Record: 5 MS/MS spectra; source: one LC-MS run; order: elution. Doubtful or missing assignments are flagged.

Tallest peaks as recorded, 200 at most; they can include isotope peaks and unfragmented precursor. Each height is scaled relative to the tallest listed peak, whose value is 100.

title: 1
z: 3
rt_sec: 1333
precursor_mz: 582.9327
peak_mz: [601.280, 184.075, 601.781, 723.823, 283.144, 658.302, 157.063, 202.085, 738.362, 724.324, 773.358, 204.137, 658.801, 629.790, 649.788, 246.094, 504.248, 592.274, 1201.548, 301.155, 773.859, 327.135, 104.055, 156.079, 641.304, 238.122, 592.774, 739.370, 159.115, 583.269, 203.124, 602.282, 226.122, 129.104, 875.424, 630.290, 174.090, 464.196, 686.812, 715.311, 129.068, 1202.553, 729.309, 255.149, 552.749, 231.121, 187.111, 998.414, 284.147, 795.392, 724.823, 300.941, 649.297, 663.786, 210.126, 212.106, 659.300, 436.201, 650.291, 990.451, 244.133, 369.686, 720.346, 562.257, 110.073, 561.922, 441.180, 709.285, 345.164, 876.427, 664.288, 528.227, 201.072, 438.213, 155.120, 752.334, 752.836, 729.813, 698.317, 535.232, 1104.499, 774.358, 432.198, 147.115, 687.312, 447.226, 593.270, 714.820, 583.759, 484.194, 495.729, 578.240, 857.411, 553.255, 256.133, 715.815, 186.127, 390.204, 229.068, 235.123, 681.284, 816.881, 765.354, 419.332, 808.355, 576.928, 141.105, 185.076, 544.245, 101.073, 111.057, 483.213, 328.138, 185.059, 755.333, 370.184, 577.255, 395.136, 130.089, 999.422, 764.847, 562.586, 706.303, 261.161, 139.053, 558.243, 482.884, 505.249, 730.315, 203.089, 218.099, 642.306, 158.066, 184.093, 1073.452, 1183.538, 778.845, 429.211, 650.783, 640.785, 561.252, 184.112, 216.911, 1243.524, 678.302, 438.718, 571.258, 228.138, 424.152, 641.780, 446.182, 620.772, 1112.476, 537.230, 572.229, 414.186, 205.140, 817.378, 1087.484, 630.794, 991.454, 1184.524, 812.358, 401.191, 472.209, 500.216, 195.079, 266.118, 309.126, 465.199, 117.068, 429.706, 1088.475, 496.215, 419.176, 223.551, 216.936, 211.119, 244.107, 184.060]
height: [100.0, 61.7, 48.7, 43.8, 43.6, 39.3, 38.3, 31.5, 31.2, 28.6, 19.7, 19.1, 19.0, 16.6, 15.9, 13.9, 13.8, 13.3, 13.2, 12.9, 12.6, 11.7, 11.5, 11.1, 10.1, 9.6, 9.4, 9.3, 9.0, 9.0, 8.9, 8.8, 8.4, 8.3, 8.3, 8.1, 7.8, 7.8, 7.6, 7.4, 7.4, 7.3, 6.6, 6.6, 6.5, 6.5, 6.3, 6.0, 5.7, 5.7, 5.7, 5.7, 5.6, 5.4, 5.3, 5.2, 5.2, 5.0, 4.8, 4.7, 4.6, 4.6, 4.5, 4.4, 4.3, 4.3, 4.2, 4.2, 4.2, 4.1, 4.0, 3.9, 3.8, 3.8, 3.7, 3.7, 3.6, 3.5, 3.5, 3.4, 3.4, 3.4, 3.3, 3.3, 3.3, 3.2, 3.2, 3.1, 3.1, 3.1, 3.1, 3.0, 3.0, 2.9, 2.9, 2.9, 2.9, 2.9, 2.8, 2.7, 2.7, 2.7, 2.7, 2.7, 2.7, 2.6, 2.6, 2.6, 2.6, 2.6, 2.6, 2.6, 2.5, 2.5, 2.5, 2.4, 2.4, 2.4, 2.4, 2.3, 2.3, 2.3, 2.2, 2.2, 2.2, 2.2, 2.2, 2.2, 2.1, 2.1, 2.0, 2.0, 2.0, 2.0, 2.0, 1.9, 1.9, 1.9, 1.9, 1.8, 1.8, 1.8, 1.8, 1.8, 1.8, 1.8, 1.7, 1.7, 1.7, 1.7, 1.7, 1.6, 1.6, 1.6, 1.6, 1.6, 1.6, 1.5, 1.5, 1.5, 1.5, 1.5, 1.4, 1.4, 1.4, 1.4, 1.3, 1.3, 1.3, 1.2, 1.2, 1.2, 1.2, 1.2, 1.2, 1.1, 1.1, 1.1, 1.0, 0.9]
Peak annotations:
mz,ion
147.115,y_1 +K
204.137,y_2 +G
390.204,y_4 +GE
447.226,y_5 +G
504.248,y_6 +G
641.304,y_7 +H
738.362,y_8 +P
369.686,y_8²⁺
875.424,y_9 +H
438.213,y_9²⁺
990.451,y_10 +D
495.729,y_10²⁺
1104.499,y_11 +N
552.749,y_11²⁺
1201.548,y_12 +P
601.280,y_12²⁺
658.302,y_13²⁺ +N
723.823,y_14²⁺ +M
482.884,y_14³⁺
773.358,y_15²⁺ +V
816.881,y_16²⁺ +S
202.085,b_2 +(+57.02)-GS
301.155,b_3 +V
432.198,b_4 +M
650.783,b_12²⁺
129.104,y_1-H2O
130.089,y_1-NH3
186.127,y_2-H2O
187.111,y_2-NH3
429.211,y_5-H2O
720.346,y_8-H2O
857.411,y_9-H2O
429.706,y_9-NH3²⁺
1183.538,y_12-H2O
1184.524,y_12-NH3
592.274,y_12-H2O²⁺
649.297,y_13-H2O²⁺
649.788,y_13-NH3²⁺
714.820,y_14-H2O²⁺
715.311,y_14-NH3²⁺
764.847,y_15-NH3²⁺
808.355,y_16-NH3²⁺
184.075,b_2-H2O
283.144,b_3-H2O
414.186,b_4-H2O
528.227,b_5-H2O
496.215,b_9-H2O²⁺
641.780,b_12-H2O²⁺
174.090,a_2
576.928,p-H2O³⁺
577.255,p-NH3³⁺
184.112,NP-CO internal
203.124,VM-CO internal
212.106,NP internal
218.099,MN-CO internal
231.121,VM internal
235.123,HP internal
246.094,MN internal
327.135,PND internal
345.164,VMN internal
441.180,NPND internal
464.196,PNDH internal
535.232,PHGGGE internal
561.252,PNDHP internal
104.055,immonium M
110.073,immonium H
203.089,b_2 isotope
205.140,y_2 isotope
284.147,b_3-H2O isotope
328.138,PND internal isotope
370.184,y_8²⁺ isotope
438.718,y_9²⁺ isotope
465.199,PNDH internal isotope
505.249,y_6 isotope
553.255,y_11²⁺ isotope
592.774,y_12-H2O²⁺ isotope
593.270,y_12-H2O²⁺ 2nd isotope
601.781,y_12²⁺ isotope
602.282,y_12²⁺ 2nd isotope
642.306,y_7 isotope
650.291,y_13-NH3²⁺ isotope
658.801,y_13²⁺ isotope
659.300,y_13²⁺ 2nd isotope
715.815,y_14-NH3²⁺ isotope
724.324,y_14²⁺ isotope
724.823,y_14²⁺ 2nd isotope
739.370,y_8 isotope
765.354,y_15-NH3²⁺ isotope
773.859,y_15²⁺ isotope
774.358,y_15²⁺ 2nd isotope
817.378,y_16²⁺ isotope
876.427,y_9 isotope
991.454,y_10 isotope
1202.553,y_12 isotope
Top hit: (+57.02)-GSVMNPNDHPHGGGEGK (0.70)

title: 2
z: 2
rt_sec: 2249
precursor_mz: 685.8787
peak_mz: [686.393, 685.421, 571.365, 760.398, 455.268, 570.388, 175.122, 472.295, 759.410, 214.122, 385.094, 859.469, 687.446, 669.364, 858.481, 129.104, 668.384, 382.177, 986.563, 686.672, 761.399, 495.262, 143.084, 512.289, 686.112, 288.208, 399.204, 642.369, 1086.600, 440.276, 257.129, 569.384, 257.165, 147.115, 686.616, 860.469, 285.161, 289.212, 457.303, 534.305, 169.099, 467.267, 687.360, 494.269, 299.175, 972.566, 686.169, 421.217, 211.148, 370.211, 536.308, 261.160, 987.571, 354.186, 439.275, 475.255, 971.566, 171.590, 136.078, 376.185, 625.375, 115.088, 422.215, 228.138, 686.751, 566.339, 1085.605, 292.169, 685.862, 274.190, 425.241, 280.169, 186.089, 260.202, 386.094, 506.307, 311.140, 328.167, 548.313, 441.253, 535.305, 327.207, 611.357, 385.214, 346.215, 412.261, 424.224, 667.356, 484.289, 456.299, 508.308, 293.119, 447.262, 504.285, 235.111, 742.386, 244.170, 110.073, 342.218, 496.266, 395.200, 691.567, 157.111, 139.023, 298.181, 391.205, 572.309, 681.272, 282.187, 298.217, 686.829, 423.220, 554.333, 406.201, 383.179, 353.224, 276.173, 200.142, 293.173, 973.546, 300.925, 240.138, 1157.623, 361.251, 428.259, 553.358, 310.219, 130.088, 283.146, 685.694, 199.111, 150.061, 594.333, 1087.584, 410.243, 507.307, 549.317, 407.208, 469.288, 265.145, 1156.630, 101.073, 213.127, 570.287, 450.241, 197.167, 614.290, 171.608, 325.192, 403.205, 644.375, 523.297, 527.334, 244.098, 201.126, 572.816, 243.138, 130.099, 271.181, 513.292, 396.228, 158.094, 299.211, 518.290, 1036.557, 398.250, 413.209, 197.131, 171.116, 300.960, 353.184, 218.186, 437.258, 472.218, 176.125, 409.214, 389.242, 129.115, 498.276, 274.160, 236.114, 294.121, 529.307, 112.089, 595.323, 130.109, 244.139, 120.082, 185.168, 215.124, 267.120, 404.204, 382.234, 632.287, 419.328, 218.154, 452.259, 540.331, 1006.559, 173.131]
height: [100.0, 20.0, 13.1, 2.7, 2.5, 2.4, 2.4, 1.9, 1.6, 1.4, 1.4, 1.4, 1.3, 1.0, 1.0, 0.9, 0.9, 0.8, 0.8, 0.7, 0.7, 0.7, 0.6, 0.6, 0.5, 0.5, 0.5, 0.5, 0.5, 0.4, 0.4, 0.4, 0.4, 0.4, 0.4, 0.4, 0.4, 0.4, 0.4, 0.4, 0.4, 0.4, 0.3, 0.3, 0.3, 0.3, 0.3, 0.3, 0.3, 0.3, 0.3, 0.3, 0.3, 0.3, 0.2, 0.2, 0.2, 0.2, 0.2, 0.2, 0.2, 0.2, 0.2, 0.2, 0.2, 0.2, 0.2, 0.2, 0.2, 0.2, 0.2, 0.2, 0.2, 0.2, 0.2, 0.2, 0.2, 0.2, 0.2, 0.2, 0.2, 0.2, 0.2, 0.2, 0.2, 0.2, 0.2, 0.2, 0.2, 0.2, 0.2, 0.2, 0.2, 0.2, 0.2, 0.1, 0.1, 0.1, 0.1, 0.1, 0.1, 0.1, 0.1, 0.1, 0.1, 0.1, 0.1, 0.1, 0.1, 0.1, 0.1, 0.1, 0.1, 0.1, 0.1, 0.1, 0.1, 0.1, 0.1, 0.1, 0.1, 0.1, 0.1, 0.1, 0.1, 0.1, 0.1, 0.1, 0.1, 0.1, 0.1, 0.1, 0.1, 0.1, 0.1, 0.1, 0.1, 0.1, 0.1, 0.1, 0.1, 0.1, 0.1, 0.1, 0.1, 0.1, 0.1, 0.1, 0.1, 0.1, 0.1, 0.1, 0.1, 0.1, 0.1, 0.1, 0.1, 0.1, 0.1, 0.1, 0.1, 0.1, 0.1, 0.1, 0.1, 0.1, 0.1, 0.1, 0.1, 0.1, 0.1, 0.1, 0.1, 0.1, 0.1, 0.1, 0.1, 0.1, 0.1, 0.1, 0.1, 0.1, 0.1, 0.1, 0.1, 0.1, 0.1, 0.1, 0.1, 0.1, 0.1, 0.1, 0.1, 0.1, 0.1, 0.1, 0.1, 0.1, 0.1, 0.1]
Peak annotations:
mz,ion
147.115,y_1 +K
218.154,y_2 +A
346.215,y_4 +GA
447.262,y_5 +T
548.313,y_6 +T
760.398,y_8 +PN(+0.98)
859.469,y_9 +V
972.566,y_10 +I
1086.600,y_11 +N
1157.623,y_12 +A
143.084,b_2 +AA
214.122,b_3 +A
285.161,b_4 +A
399.204,b_5 +N
512.289,b_6 +I
611.357,b_7 +V
129.104,y_1-H2O
130.088,y_1-NH3
200.142,y_2-H2O
201.126,y_2-NH3
271.181,y_3-H2O
742.386,y_8-H2O
382.177,b_5-NH3
495.262,b_6-NH3
594.333,b_7-NH3
115.088,a_2
257.165,a_4
257.129,AAN internal
299.175,ANI internal
310.219,IVP internal
327.207,NIV internal
328.167,AAAN internal
370.211,AANI internal
413.209,VPN(+0.98)T internal
215.124,b_3 isotope
383.179,b_5-NH3 isotope
496.266,b_6-NH3 isotope
513.292,b_6 isotope
549.317,y_6 isotope
761.399,y_8 isotope
860.469,y_9 isotope
Top hit: AAAANIVPN(+0.98)TTGAAK (0.75) or AAAANIVPNTTGAAK picked at isotope +1 (0.20)
Either deamidation, or the instrument picked a heavier isotope.

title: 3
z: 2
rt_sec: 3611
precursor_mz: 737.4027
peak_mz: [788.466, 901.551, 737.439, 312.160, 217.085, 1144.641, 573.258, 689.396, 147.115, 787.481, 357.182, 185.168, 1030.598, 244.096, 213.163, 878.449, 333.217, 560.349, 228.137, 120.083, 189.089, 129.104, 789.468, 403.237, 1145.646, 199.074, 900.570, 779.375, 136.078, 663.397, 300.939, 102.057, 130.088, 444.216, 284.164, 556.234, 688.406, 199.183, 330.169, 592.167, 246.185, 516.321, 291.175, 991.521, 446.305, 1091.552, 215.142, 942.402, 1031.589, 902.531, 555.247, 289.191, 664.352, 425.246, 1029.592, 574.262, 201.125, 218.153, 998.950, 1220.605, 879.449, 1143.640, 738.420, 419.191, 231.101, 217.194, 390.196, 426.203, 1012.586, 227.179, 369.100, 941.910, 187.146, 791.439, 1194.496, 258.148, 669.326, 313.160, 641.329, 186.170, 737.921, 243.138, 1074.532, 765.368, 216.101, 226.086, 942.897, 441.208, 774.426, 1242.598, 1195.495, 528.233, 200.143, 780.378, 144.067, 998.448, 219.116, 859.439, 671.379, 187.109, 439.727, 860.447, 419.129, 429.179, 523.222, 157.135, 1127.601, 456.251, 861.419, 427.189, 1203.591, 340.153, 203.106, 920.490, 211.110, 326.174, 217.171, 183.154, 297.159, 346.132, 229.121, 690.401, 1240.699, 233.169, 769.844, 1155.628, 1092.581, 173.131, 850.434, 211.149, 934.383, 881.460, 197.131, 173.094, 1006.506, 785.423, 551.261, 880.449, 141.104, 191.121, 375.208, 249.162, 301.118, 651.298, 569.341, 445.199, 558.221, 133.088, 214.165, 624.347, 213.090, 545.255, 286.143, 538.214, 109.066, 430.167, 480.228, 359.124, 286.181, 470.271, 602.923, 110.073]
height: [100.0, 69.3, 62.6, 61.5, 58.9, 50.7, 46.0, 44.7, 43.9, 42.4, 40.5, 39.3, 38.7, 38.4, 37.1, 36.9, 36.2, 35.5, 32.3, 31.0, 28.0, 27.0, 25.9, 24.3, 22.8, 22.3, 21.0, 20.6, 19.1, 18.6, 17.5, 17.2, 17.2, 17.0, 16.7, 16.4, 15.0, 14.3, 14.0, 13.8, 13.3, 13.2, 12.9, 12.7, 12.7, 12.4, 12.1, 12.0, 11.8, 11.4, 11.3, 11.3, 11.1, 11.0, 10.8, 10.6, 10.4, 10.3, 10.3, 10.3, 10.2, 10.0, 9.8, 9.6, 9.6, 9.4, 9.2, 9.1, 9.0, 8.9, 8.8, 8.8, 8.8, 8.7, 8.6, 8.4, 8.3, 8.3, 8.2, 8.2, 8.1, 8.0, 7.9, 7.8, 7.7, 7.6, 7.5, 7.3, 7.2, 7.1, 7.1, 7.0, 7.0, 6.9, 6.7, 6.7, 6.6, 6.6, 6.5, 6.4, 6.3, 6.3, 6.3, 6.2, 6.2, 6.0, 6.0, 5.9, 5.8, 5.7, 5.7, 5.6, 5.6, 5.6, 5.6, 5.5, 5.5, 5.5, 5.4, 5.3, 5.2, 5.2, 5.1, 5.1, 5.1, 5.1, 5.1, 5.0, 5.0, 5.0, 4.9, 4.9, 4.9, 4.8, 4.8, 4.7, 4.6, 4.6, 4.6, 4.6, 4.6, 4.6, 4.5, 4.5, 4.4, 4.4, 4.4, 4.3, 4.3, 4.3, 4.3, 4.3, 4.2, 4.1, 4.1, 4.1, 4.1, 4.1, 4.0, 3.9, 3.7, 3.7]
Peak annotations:
mz,ion
147.115,y_1 +K
246.185,y_2 +V
333.217,y_3 +S
446.305,y_4 +L
560.349,y_5 +N
689.396,y_6 +Q(+0.98)
788.466,y_7 +V
901.551,y_8 +I
1030.598,y_9 +E
1144.641,y_10 +N
217.085,b_2 +DT
330.169,b_3 +L
444.216,b_4 +N
573.258,b_5 +E
785.423,b_7 +IV
129.104,y_1-H2O
130.088,y_1-NH3
671.379,y_6-H2O
1012.586,y_9-H2O
1127.601,y_10-NH3
1240.699,y_11-NH3
199.074,b_2-H2O
312.160,b_3-H2O
426.203,b_4-H2O
427.189,b_4-NH3
555.247,b_5-H2O
556.234,b_5-NH3
669.326,b_6-NH3
189.089,a_2
173.131,LS-CO internal
185.168,IV-CO internal
187.109,SV internal
187.146,TL-CO internal
197.131,TL-H2O internal
200.143,LN-CO internal
201.125,LS internal
213.163,IV internal
215.142,TL internal
216.101,NE-CO internal
226.086,NE-H2O internal
228.137,LN internal
229.121,VQ(+0.98) internal
243.138,EI internal
244.096,NE internal
357.182,LNE internal
456.251,NEIV internal
470.271,LNEI internal
102.057,immonium E
186.170,IV-CO internal isotope
214.165,IV internal isotope
313.160,b_3-H2O isotope
574.262,b_5 isotope
690.401,y_6 isotope
789.468,y_7 isotope
1145.646,y_10 isotope
Top hit: DTLNEIVQ(+0.98)NLSVK (0.90) or DTLNEIVQN(+0.98)LSVK (0.05)
Same sequence; the site is what is uncertain.
PTMs: deamidation on Q8; Molecular formula: C63H108N16O24; Calculated monoisotopic mass: 1472.7722 Da

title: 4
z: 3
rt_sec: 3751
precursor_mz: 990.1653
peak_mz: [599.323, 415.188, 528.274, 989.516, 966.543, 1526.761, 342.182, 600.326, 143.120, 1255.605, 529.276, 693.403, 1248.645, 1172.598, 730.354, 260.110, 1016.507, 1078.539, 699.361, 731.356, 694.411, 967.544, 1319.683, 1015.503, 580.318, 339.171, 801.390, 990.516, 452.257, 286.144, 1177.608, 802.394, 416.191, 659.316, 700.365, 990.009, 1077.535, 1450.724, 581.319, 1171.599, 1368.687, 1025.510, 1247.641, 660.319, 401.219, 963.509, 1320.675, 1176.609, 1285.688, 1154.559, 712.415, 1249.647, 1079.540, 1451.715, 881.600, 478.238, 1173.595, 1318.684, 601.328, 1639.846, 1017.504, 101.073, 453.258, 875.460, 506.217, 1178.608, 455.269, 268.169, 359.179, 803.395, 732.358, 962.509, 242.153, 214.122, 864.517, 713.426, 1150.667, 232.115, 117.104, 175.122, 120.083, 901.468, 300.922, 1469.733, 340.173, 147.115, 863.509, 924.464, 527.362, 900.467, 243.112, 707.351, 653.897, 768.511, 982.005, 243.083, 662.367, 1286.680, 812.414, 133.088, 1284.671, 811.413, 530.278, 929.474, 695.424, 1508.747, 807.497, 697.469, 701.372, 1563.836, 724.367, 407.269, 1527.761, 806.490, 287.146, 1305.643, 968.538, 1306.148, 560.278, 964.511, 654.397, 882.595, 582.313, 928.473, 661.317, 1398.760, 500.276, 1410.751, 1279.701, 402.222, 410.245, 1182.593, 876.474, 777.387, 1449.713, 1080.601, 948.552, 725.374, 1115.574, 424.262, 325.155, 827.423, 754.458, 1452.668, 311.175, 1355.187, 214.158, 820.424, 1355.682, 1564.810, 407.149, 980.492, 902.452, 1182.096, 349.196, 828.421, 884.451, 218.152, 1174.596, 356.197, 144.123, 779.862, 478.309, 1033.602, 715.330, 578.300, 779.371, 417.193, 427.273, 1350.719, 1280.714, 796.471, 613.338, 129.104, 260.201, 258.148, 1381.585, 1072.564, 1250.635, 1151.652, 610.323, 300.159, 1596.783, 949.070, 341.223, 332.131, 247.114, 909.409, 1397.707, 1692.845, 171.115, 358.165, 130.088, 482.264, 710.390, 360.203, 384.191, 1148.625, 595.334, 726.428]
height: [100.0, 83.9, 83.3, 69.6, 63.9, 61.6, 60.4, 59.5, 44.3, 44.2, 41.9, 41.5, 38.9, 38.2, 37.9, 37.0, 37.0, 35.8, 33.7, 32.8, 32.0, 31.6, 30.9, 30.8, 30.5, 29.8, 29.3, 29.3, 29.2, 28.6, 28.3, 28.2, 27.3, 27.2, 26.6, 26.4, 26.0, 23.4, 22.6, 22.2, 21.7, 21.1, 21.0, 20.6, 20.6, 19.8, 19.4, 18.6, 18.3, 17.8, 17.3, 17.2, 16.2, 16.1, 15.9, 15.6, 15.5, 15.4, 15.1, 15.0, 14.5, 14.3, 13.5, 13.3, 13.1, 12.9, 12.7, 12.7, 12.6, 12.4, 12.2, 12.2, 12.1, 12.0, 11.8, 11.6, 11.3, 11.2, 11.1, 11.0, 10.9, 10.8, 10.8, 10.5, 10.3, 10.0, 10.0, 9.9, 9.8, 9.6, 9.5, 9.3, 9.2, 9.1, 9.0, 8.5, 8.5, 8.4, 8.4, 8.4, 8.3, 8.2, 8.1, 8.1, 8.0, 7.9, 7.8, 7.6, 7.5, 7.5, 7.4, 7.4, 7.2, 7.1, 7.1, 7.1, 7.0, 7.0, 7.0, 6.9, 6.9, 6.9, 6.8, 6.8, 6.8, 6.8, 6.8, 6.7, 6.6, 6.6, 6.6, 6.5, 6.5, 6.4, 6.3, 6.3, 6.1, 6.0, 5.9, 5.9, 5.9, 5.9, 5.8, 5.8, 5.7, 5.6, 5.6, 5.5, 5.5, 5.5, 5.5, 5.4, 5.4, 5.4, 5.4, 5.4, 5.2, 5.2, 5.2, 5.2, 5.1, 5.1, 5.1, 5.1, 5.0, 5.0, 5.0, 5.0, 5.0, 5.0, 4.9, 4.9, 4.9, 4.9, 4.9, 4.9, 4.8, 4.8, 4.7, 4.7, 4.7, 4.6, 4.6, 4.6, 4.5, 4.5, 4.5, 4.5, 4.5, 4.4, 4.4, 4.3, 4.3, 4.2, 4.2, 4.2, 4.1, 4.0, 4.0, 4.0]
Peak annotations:
mz,ion
147.115,y_1 +K
260.201,y_2 +L
407.269,y_3 +F
478.309,y_4 +A
754.458,y_6 +YL
966.543,y_8 +PD
1150.667,y_10 +AI
1279.701,y_11 +E
1410.751,y_12 +M
1182.096,y_20²⁺
260.110,b_2 +VC(+57.02)
359.179,b_3 +V
506.217,b_4 +M(+15.99)
715.330,b_12²⁺
909.409,b_15²⁺ +QME
129.104,y_1-H2O
130.088,y_1-NH3
1016.507,y_17-NH3²⁺
232.115,a_2
101.073,immonium Q
120.083,immonium F
967.544,y_8 isotope
1182.593,y_20²⁺ isotope
1280.714,y_11 isotope
Top hit: VC(+57.02)VM(+15.99)VNSLMHNQQMEAIPDYLAFLK picked at isotope +1 (0.40) or VC(+57.02)VM(+15.99)VNSLMHN(+0.98)QQMEAIPDYLAFLK (0.25) or VC(+57.02)VM(+15.99)VNSLMHNQQ(+0.98)MEAIPDYLAFLK (0.05) or VC(+57.02)VM(+15.99)VNSLMHNQ(+0.98)QMEAIPDYLAFLK (0.05)
Either deamidation, or the instrument picked a heavier isotope.

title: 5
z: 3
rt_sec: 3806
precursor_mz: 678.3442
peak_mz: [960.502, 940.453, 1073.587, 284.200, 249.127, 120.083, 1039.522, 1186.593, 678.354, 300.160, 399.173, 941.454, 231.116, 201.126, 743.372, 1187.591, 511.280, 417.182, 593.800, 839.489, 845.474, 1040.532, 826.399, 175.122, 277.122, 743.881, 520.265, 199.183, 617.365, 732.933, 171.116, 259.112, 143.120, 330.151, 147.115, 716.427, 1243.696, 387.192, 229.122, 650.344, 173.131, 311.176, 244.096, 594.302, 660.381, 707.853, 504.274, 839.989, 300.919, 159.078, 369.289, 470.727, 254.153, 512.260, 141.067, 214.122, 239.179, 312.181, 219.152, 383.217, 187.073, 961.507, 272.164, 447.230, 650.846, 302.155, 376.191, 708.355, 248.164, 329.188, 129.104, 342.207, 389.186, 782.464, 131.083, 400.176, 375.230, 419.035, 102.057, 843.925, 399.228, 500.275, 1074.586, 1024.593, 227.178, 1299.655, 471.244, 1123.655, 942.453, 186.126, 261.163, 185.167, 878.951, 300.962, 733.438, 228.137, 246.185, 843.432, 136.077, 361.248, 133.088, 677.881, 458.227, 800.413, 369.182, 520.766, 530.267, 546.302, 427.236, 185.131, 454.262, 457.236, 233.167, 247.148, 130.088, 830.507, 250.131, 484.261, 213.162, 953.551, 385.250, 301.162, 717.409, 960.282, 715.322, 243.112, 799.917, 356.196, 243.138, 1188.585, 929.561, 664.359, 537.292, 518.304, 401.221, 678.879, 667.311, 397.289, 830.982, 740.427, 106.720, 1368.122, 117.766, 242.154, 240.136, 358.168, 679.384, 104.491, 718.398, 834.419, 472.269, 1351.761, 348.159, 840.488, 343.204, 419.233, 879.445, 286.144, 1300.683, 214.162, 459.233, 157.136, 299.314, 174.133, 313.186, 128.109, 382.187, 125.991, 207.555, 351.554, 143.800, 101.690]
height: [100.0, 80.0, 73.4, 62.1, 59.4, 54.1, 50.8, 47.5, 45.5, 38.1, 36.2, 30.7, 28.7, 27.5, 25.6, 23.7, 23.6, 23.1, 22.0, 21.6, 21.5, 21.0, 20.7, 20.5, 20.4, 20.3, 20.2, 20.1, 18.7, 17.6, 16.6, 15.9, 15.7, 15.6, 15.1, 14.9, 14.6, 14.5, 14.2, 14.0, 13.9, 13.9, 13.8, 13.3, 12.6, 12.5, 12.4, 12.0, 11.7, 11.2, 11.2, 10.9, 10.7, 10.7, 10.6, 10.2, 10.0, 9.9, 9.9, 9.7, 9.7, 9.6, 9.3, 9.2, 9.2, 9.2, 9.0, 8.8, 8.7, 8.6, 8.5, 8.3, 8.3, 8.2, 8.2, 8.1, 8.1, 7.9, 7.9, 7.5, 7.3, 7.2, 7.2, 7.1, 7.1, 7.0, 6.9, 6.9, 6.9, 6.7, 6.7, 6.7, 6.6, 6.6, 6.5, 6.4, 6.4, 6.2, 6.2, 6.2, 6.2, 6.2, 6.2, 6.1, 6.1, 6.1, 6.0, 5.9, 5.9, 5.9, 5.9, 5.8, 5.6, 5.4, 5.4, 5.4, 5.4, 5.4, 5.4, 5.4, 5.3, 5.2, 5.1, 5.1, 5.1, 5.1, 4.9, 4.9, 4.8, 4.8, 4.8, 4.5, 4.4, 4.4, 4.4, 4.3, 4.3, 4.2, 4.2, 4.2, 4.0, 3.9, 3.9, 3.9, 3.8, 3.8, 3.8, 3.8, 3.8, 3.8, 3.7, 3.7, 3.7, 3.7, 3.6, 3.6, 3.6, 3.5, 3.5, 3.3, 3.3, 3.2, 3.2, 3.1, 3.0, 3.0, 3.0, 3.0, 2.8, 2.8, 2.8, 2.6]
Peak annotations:
mz,ion
175.122,y_1 +R
383.217,y_3 +AH
454.262,y_4 +A
511.280,y_5 +G
826.399,y_8 +D(-18.01)AF
940.453,y_9 +N
470.727,y_9²⁺
1039.522,y_10 +V
520.265,y_10²⁺
1186.593,y_11 +F
593.800,y_11²⁺
1299.655,y_12 +I
650.344,y_12²⁺
707.853,y_13²⁺ +D
743.372,y_14²⁺ +A
799.917,y_15²⁺ +L
843.432,y_16²⁺ +S
878.951,y_17²⁺ +A
277.122,b_2 +EF
348.159,b_3 +A
834.419,y_16-H2O²⁺
259.112,b_2-H2O
330.151,b_3-H2O
417.182,b_4-H2O
530.267,b_5-H2O
102.057,a_1
249.127,a_2
254.153,ASL-H2O internal
272.164,ASL internal
300.160,LAD internal
343.204,ASLA internal
376.191,DIF internal
387.192,SLAD internal
419.233,FASL internal
447.230,ADIF internal
120.083,immonium F
250.131,a_2 isotope
301.162,LAD internal isotope
520.766,y_10²⁺ isotope
594.302,y_11²⁺ isotope
650.846,y_12²⁺ isotope
708.355,y_13²⁺ isotope
743.881,y_14²⁺ isotope
800.413,y_15²⁺ isotope
879.445,y_17²⁺ isotope
941.454,y_9 isotope
942.453,y_9 2nd isotope
1040.532,y_10 isotope
1187.591,y_11 isotope
1188.585,y_11 2nd isotope
Top hit: EFASLADIFVND(-18.01)AFGAAHR (0.85)
PTMs: dehydration on D12; Molecular formula: C93H133N25O27; Calculated monoisotopic mass: 2031.9803 Da

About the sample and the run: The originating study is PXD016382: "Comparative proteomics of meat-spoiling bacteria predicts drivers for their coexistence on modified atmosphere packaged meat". Sample conditions: material: bacterial cells; medium: meat simulation medium; time: exponential growth phase. For digestion, trypsin was used. Run on Q Exactive HF-X, fragmented with HCD.